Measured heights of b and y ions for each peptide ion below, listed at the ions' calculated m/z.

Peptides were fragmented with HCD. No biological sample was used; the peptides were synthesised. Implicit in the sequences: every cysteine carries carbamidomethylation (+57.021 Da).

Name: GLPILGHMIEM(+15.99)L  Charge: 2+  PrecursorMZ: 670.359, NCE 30
{"mz": 132.102, "i": 12} y1
{"mz": 171.113, "i": 16} b2
{"mz": 268.166, "i": 24} b3
{"mz": 279.137, "i": 69} y2
{"mz": 381.250, "i": 25} b4
{"mz": 408.180, "i": 18} y3
{"mz": 494.334, "i": 7} b5
{"mz": 585.307, "i": 100} y10++
{"mz": 652.304, "i": 12} y5
{"mz": 688.414, "i": 6} b7
{"mz": 789.363, "i": 7} y6
{"mz": 819.455, "i": 23} b8
{"mz": 846.385, "i": 41} y7
{"mz": 932.539, "i": 28} b9
{"mz": 959.469, "i": 55} y8
{"mz": 1061.581, "i": 29} b10
{"mz": 1072.553, "i": 20} y9
{"mz": 1169.606, "i": 38} y10

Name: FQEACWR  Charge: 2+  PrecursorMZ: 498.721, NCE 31
{"mz": 175.119, "i": 9} y1
{"mz": 276.134, "i": 20} b2
{"mz": 296.637, "i": 2} y4++
{"mz": 361.198, "i": 9} y2
{"mz": 405.177, "i": 3} b3
{"mz": 521.229, "i": 11} y3
{"mz": 592.266, "i": 34} y4
{"mz": 721.309, "i": 100} y5
{"mz": 849.367, "i": 14} y6

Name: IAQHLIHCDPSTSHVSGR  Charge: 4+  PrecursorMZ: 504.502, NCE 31
{"mz": 175.119, "i": 4} y1
{"mz": 185.128, "i": 16} b2
{"mz": 232.140, "i": 3} y2
{"mz": 278.154, "i": 17} y5++
{"mz": 313.187, "i": 3} b3
{"mz": 319.172, "i": 37} y3
{"mz": 321.670, "i": 9} y6++
{"mz": 407.240, "i": 4} b7++
{"mz": 415.709, "i": 7} y8++
{"mz": 418.241, "i": 46} y4
{"mz": 447.198, "i": 20} y12+++
{"mz": 450.246, "i": 11} b4
{"mz": 464.236, "i": 100} y9++
{"mz": 484.893, "i": 3} y13+++
{"mz": 521.749, "i": 9} y10++
{"mz": 522.588, "i": 7} y14+++
{"mz": 533.256, "i": 7} b14+++
{"mz": 544.769, "i": 16} b9++
{"mz": 555.300, "i": 14} y5
{"mz": 563.330, "i": 13} b5
{"mz": 568.274, "i": 47} y15+++
{"mz": 601.765, "i": 17} y11++
{"mz": 610.960, "i": 10} y16+++
{"mz": 634.639, "i": 60} y17+++
{"mz": 642.332, "i": 17} y6
{"mz": 670.294, "i": 22} y12++
{"mz": 676.414, "i": 9} b6
{"mz": 726.836, "i": 15} y13++
{"mz": 730.851, "i": 4} b13++
{"mz": 743.379, "i": 9} y7
{"mz": 783.378, "i": 16} y14++
{"mz": 830.411, "i": 11} y8
{"mz": 851.908, "i": 9} y15++
{"mz": 927.464, "i": 27} y9
{"mz": 1042.491, "i": 3} y10

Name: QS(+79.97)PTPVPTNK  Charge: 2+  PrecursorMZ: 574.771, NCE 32
{"mz": 147.113, "i": 12} y1
{"mz": 261.156, "i": 12} y2
{"mz": 296.064, "i": 11} b2
{"mz": 328.192, "i": 4} y6++
{"mz": 362.203, "i": 6} y3
{"mz": 378.716, "i": 2} y7++
{"mz": 427.243, "i": 3} y8++
{"mz": 459.256, "i": 100} y4
{"mz": 558.325, "i": 5} y5
{"mz": 655.377, "i": 57} y6
{"mz": 690.286, "i": 2} b6
{"mz": 756.425, "i": 8} y7
{"mz": 853.478, "i": 17} y8

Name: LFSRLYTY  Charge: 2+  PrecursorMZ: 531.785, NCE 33
{"mz": 182.081, "i": 49} y1
{"mz": 261.160, "i": 7} b2
{"mz": 283.129, "i": 28} y2
{"mz": 504.293, "i": 13} b4
{"mz": 617.377, "i": 12} b5
{"mz": 715.377, "i": 4} y5
{"mz": 780.440, "i": 35} b6
{"mz": 802.409, "i": 100} y6
{"mz": 881.488, "i": 19} b7
{"mz": 949.478, "i": 49} y7

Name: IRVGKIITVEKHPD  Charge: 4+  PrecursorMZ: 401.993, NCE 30
{"mz": 134.045, "i": 3} y1
{"mz": 231.098, "i": 100} y2
{"mz": 270.192, "i": 16} b2
{"mz": 277.692, "i": 6} b5++
{"mz": 294.536, "i": 3} b8+++
{"mz": 334.234, "i": 29} b6++
{"mz": 351.198, "i": 2} y9+++
{"mz": 362.685, "i": 6} y6++
{"mz": 368.156, "i": 15} y3
{"mz": 369.261, "i": 4} b3
{"mz": 390.776, "i": 18} b7++
{"mz": 413.209, "i": 14} y7++
{"mz": 426.282, "i": 19} b4
{"mz": 441.300, "i": 32} b8++
{"mz": 458.958, "i": 9} b12+++
{"mz": 469.751, "i": 19} y8++
{"mz": 490.834, "i": 3} b9++
{"mz": 496.251, "i": 14} y4
{"mz": 497.960, "i": 2} y13+++
{"mz": 526.293, "i": 8} y9++
{"mz": 554.377, "i": 59} b5
{"mz": 619.403, "i": 4} b11++
{"mz": 625.294, "i": 22} y5
{"mz": 667.461, "i": 20} b6
{"mz": 724.362, "i": 11} y6
{"mz": 780.545, "i": 3} b7
{"mz": 825.410, "i": 15} y7
{"mz": 938.494, "i": 2} y8
{"mz": 980.661, "i": 2} b9
{"mz": 1109.704, "i": 2} b10

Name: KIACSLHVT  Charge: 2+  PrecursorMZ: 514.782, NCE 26
{"mz": 110.071, "i": 7} immonium H
{"mz": 120.066, "i": 4} y1
{"mz": 219.134, "i": 11} y2
{"mz": 237.131, "i": 2} b4++
{"mz": 242.186, "i": 6} b2
{"mz": 313.223, "i": 2} b3
{"mz": 356.193, "i": 7} y3
{"mz": 405.718, "i": 100} b7++
{"mz": 455.252, "i": 60} b8++
{"mz": 469.277, "i": 2} y4
{"mz": 473.254, "i": 1} b4
{"mz": 556.309, "i": 3} y5
{"mz": 673.370, "i": 10} b6
{"mz": 716.340, "i": 5} y6
{"mz": 787.377, "i": 27} y7
{"mz": 810.429, "i": 21} b7
{"mz": 900.461, "i": 12} y8

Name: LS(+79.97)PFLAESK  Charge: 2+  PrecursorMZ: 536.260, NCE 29
{"mz": 147.113, "i": 10} y1
{"mz": 234.145, "i": 49} y2
{"mz": 281.090, "i": 47} b2
{"mz": 363.187, "i": 13} y3
{"mz": 396.219, "i": 45} y7++
{"mz": 434.225, "i": 46} y4
{"mz": 525.211, "i": 2} b4
{"mz": 547.309, "i": 52} y5
{"mz": 694.377, "i": 65} y6
{"mz": 791.430, "i": 100} y7
{"mz": 958.428, "i": 9} y8